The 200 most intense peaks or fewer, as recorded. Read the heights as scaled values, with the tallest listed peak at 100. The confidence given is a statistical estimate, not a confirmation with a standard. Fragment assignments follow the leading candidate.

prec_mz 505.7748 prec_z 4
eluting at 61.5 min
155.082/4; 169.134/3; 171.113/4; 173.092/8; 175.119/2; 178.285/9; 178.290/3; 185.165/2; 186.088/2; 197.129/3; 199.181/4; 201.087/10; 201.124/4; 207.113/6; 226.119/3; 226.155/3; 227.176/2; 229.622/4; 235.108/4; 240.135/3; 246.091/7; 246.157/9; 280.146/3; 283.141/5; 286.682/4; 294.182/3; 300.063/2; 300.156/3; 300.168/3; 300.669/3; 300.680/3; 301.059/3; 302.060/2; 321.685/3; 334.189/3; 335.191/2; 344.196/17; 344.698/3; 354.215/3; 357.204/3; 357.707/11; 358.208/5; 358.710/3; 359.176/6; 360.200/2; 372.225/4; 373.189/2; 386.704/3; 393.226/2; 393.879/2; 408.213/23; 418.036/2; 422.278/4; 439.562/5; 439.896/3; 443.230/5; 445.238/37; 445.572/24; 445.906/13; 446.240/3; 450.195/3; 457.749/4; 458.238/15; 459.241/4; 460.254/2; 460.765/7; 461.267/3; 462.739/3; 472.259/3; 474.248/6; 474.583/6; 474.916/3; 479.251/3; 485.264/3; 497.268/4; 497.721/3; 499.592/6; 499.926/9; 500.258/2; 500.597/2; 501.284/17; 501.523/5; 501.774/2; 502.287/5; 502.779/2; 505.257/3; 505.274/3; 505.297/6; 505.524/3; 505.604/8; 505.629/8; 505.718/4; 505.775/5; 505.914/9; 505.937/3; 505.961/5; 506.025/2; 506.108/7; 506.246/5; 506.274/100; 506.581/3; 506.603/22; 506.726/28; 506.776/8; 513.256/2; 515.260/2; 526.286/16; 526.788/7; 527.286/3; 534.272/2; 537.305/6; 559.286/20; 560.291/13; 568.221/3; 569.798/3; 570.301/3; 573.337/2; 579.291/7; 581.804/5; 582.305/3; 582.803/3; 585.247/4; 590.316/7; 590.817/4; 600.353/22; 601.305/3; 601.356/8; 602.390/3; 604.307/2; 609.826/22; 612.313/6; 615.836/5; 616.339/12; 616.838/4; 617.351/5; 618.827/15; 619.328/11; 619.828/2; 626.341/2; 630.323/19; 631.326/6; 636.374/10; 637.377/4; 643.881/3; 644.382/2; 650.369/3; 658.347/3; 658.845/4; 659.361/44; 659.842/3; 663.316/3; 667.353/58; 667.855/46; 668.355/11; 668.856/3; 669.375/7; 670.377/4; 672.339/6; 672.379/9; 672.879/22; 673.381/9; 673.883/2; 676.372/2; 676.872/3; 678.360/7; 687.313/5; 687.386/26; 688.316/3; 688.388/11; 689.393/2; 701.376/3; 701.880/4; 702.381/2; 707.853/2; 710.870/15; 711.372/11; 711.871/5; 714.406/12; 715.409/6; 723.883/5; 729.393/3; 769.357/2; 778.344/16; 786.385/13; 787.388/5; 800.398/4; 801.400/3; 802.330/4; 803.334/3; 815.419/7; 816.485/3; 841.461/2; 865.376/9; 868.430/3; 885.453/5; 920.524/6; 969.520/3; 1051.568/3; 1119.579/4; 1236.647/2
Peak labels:
y2+: 294.182
y3+: 422.278
y4+: 537.305
y5+: 636.374
y8+: 920.524
y8++: 460.765
y9+: 1051.568
y9++: 526.286
y10++: 590.316
y10+++: 393.879
y11+: 1236.647
y11++: 618.827
y12++: 667.353
y12+++: 445.238
y13++: 710.870
y13+++: 474.248
b2+: 226.155
b3+: 354.215
b4+: 501.284
b5+: 600.353
b5++: 300.680
b6+: 687.386
b6++: 344.196
b8+: 841.461
b9+: 969.520
b9++: 485.264
b11++: 579.291
y10-NH3++: 581.804
y11-H2O++: 609.826
y12-H2O++: 658.347
y12-NH3++: 658.845
b6-H2O+: 669.375
prec-NH3++++: 501.523
prec++++: 505.775
int. PG: 155.082
int. GQ: 186.088
int. PQ: 226.119
int. PGQ: 283.141
int. PQF: 373.189
int. PQFV: 472.259
int. PQFVS: 559.286
int. PGQMGN: 585.247
b6++ isotope: 344.698
y12+++ isotope: 445.572
y12+++ 2nd isotope: 445.906
y12+++ 3rd isotope: 446.240
y8++ isotope: 461.267
y13+++ isotope: 474.583
y13+++ 2nd isotope: 474.916
prec-NH3++++ isotope: 501.774
b4+ isotope: 502.287
y9++ isotope: 526.788
y9++ 2nd isotope: 527.286
int. PQFVS isotope: 560.291
y10-NH3++ isotope: 582.305
y10-NH3++ 2nd isotope: 582.803
y10++ isotope: 590.817
b5+ isotope: 601.356
y11++ isotope: 619.328
y11++ 2nd isotope: 619.828
y5+ isotope: 637.377
y12++ isotope: 667.855
y12++ 2nd isotope: 668.355
y12++ 3rd isotope: 668.856
b6-H2O+ isotope: 670.377
b6+ isotope: 688.388
b6+ 2nd isotope: 689.393
y13++ isotope: 711.372
y13++ 2nd isotope: 711.871
Top candidate: KPQFVSPGQMGNIVDKFK
Est. probability: 99%
PTMs: none; Molecular formula: C92H146N24O25S; Monoisotopic mass: 2019.0612 Da; Precursor mass error: +4.4 ppm; Explained intensity: 43%; Backbone bonds with an ion: 14 of 17; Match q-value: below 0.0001; Protein match: 2-dehydro-3-deoxyphosphooctonate aldolase (kdsA, Q8XDE7); Position in protein: 139-156; Protein's organism: Escherichia coli; Observed mass: 2019.070 Da; Stretches of unproven order: K1-P2, N12-I13, F17-K18
Apparently also in the isolation window: YSDHIALPVEIEK (3+, m/z 505.27): y5+ 617.351, b6+ 687.313, y6+ 714.406, b7+ 800.398

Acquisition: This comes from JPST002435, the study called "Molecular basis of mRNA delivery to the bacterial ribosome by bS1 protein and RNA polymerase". Sample organism: Escherichia coli. Experimental condition: fraction: peptide SEC fraction 10. Peptides were produced with trypsin as the protease. Instrument: Orbitrap Fusion Lumos; fragmentation: HCD.